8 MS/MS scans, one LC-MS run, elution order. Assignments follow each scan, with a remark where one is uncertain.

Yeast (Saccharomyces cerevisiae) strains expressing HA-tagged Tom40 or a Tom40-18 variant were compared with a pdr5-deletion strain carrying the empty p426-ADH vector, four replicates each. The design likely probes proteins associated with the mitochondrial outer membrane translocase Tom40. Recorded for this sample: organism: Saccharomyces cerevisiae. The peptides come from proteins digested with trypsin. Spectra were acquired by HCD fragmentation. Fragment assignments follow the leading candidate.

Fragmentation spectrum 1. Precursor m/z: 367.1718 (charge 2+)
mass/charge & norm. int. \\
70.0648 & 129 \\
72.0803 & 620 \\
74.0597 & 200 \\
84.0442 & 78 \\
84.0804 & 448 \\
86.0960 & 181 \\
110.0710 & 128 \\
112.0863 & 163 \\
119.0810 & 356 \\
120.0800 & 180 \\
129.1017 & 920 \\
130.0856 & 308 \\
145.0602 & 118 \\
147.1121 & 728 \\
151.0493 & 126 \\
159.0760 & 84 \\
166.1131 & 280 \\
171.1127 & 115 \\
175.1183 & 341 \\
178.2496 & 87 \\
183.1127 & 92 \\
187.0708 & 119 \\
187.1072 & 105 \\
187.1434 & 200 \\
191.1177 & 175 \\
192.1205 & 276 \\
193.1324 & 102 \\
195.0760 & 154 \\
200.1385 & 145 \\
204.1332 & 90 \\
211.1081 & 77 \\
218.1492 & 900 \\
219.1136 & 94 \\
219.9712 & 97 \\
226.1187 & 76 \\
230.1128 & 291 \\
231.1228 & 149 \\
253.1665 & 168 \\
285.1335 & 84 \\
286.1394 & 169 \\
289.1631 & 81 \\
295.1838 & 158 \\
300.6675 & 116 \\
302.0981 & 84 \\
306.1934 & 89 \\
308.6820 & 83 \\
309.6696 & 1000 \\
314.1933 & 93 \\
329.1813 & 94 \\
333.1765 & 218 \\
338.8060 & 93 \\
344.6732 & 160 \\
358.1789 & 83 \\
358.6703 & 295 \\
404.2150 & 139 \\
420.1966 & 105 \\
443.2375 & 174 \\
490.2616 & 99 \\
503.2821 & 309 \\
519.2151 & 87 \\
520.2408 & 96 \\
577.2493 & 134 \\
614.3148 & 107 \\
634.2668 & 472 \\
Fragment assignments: imm(V) = 72.0803, imm(E-H2O) = 84.0442, imm(K-NH3) = 84.0804, a2 = 129.1017, y1-NH3 = 130.0856, y1 = 147.1121, y2-H2O = 200.1385, y2 = 218.1492, b3 = 286.1394, int(GED) = 302.0981, y3 = 333.1765, y5 = 577.2493, y6 = 634.2668
Best candidate: VGEDDAK, 0.99
Mods: none
Molecular formula: C29H48N8O14
Order taken from the database: none

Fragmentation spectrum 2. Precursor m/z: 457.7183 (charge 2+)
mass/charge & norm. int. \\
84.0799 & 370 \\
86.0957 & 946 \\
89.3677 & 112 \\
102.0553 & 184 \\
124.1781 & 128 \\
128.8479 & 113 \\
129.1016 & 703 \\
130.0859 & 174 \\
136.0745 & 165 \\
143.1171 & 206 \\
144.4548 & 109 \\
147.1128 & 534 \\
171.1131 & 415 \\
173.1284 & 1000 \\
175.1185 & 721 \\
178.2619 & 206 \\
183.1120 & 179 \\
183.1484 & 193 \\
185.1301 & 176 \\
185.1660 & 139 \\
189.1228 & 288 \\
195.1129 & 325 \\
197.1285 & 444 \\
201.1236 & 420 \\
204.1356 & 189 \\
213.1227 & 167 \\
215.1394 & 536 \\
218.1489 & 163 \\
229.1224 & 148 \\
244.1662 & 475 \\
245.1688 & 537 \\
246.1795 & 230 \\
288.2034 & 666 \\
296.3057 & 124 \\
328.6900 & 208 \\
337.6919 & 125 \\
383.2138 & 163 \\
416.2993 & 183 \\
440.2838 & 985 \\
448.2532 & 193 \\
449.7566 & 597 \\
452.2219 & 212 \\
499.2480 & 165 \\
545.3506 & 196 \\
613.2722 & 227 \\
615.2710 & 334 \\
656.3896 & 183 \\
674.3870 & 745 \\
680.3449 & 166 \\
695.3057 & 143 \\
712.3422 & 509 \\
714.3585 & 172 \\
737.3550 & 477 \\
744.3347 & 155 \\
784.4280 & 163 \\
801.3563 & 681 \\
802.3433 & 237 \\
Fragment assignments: imm(K-NH3) = 84.0799, imm(L/I) = 86.0957, imm(E) = 102.0553, y1-H2O = 129.1016, y1-NH3 = 130.0859, imm(Y) = 136.0745, a2 = 143.1171, y1 = 147.1128, b2 = 171.1131, y2-NH3 = 201.1236, y2 = 218.1489, y4 = 452.2219, y5 = 615.2710, y6 = 744.3347, y7 = 801.3563
Best candidate: LGEYSM(ox)AK, 0.99
Mods: oxidation on M6
Molecular formula: C39H63N9O14S
Order taken from the database: S5-M6

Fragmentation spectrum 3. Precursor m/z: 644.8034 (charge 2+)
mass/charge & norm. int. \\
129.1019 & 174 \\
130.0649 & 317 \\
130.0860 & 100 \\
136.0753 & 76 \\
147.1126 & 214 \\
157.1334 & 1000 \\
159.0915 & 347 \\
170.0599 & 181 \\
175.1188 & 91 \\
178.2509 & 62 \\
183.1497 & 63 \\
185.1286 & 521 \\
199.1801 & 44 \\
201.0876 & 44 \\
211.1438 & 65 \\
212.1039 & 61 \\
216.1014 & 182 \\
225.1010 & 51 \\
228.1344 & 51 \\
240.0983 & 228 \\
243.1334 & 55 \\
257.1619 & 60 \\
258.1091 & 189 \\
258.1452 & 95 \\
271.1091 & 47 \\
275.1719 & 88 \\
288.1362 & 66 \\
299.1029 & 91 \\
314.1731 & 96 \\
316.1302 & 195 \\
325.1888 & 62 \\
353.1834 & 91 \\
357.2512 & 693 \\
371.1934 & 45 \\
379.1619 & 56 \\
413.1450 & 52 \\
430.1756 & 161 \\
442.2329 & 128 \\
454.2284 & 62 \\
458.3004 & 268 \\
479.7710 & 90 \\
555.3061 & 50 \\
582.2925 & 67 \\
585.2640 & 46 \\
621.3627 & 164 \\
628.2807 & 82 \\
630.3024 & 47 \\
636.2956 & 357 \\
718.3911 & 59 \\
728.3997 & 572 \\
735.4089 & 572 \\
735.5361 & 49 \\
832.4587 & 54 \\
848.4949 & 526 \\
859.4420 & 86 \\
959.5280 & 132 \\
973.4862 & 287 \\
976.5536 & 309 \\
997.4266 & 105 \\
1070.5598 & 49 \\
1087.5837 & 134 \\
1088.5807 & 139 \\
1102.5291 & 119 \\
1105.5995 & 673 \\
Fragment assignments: y1-H2O = 129.1019, y1-NH3 = 130.0860, y1 = 147.1126, imm(W) = 159.0915, y2-H2O = 257.1619, y2-NH3 = 258.1452, y2 = 275.1719, a2 = 288.1362, b2 = 316.1302, int(PNL) = 325.1888, int(LEQ-H2O) = 353.1834, int(LEQ) = 371.1934, b3-NH3 = 413.1450, b3 = 430.1756, int(PNLEQ) = 582.2925, p-NH3²⁺ = 636.2956, y6 = 728.3997, y7 = 859.4420, y8 = 973.4862, y9 = 1102.5291
Best candidate: WENMPNLEQK, 0.99
Mods: none
Molecular formula: C56H85N15O18S
Order taken from the database: P5-E8

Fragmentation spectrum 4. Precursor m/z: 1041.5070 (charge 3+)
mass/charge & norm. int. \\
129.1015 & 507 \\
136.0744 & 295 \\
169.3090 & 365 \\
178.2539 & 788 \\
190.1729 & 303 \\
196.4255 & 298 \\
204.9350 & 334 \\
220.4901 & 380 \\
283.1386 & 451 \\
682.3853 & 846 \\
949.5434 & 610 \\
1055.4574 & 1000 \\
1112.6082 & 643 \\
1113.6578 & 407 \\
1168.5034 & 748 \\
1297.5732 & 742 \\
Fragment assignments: y1-H2O = 129.1015, imm(Y) = 136.0744, int(PGQ) = 283.1386, b7 = 682.3853, b10 = 949.5434, y8 = 1055.4574, b11 = 1112.6082, y10 = 1297.5732
Best candidate: KLSAPGQPGLYIDQDELEIDEDEYKEK, 0.60 / none of these, 0.40

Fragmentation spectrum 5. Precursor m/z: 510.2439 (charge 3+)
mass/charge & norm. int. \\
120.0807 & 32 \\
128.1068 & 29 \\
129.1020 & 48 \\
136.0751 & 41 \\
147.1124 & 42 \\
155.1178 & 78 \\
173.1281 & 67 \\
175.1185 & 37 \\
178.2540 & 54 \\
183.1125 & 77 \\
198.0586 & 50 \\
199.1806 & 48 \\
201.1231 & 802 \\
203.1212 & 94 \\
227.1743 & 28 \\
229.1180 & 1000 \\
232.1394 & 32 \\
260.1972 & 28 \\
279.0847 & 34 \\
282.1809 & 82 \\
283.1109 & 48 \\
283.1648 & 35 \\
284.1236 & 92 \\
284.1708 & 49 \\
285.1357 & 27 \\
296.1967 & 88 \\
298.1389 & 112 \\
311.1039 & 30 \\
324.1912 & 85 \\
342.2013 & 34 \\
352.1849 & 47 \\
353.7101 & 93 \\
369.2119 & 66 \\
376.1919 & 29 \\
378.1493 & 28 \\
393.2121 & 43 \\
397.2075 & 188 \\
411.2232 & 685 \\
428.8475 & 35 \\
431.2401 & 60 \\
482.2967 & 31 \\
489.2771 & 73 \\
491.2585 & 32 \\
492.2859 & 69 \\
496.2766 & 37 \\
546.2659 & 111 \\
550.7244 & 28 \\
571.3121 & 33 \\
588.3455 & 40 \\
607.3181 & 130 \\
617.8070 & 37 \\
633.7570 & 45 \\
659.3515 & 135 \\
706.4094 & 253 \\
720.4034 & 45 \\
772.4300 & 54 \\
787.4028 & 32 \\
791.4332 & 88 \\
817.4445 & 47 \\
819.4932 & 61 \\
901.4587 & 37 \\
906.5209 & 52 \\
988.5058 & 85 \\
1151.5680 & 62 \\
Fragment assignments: imm(F) = 120.0807, y1-H2O = 129.1020, imm(Y) = 136.0751, y1 = 147.1124, a2 = 203.1212, y2 = 284.1708, b3 = 378.1493, y3 = 431.2401, y4 = 546.2659, y5 = 659.3515, y6 = 772.4300, y8 = 988.5058, y9 = 1151.5680
Best candidate: VMM(ox)YSEILDFHK, 0.70 / VM(ox)MYSEILDFHK, 0.20

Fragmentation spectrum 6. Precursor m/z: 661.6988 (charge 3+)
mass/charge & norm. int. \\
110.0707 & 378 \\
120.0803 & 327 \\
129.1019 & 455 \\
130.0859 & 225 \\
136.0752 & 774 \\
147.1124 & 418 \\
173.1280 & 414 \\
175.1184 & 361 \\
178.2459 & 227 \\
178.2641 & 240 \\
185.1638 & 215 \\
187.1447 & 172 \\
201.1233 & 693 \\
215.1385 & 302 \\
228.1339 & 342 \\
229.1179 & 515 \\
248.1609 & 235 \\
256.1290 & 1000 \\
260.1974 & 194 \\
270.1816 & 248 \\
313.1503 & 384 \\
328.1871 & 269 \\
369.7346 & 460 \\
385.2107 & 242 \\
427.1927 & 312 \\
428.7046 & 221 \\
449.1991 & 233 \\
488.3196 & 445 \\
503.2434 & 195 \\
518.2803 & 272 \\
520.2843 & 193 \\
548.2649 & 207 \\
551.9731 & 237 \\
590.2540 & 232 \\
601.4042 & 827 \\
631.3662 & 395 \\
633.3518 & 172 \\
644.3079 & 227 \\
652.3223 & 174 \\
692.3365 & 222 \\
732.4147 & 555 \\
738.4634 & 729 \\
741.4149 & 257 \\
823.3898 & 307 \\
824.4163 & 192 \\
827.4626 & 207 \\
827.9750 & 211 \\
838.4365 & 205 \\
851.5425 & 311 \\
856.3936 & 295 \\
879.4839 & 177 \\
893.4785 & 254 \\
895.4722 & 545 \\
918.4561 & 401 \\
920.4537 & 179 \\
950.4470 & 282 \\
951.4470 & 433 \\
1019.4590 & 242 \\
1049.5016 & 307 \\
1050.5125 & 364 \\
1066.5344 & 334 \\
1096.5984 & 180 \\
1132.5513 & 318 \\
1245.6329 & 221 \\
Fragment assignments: imm(H) = 110.0707, imm(F) = 120.0803, imm(Y) = 136.0752, a2 = 173.1280, y1 = 175.1184, b2 = 201.1233, y6²⁺ = 369.7346, b7²⁺ = 428.7046, y4 = 488.3196, y5 = 601.4042, y6 = 738.4634, y13²⁺ = 827.4626, y7 = 851.5425, b7 = 856.3936, b8 = 1019.4590, b9 = 1132.5513, b10 = 1245.6329
Best candidate: SLEHQNFYLLHLSLLR, 0.99
Mods: none
Molecular formula: C92H143N25O24
Order taken from the database: S1-L2, H4-F7, S13-L15

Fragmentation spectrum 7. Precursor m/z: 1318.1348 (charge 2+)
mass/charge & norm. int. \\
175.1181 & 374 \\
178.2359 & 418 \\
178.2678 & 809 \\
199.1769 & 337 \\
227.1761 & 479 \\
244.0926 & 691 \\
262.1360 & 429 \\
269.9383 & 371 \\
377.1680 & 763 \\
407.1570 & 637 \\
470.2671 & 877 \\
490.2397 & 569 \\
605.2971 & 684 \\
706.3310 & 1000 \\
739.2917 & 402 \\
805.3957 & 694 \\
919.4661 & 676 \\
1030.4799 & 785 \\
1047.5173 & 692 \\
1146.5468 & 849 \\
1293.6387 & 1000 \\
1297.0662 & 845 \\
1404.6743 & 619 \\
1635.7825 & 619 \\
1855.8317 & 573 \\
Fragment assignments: a2 = 199.1769, b2 = 227.1761, int(QD) = 244.0926, y2 = 262.1360, y3 = 377.1680, int(QDY) = 407.1570, b4 = 470.2671, y6 = 706.3310, y7 = 805.3957, y9-NH3 = 1030.4799, y10 = 1146.5468, y11 = 1293.6387, y12-NH3 = 1404.6743, y14 = 1635.7825
Best candidate: IIQDYFGYDVQFVQNVTDIDDK, 0.90
Mods: none
Molecular formula: C120H175N27O40
Order taken from the database: Q3-D4, Y5-Y8, D9-Q11, V13-N15, T17-I19, D21-K22

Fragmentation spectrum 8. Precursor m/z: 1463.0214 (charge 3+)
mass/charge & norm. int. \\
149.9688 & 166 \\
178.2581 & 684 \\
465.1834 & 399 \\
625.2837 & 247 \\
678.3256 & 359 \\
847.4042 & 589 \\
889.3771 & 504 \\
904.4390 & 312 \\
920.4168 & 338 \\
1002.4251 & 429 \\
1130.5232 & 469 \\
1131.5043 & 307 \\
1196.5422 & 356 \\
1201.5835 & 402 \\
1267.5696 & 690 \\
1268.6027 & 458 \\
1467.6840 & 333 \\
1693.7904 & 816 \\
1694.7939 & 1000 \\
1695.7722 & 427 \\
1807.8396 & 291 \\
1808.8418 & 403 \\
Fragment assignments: y5 = 625.2837, b6 = 678.3256, y14²⁺ = 847.4042, y7 = 889.3771, y15²⁺ = 904.4390, b8 = 920.4168, y9 = 1130.5232, y10 = 1267.5696, y12 = 1467.6840, y14 = 1693.7904, y14+i = 1694.7939, y15 = 1807.8396, y15+i = 1808.8418
Best candidate: DPQSHLNQFQDTTIYWDYLTLNPESIHQITYMFGDR, 0.90
Mods: none
Molecular formula: C198H284N50O62S
Order taken from the database: D1-L6, N7-Q8, F9-L21, P23-E24, S25-I26, Q28-I29, T30-Y31, M32-R36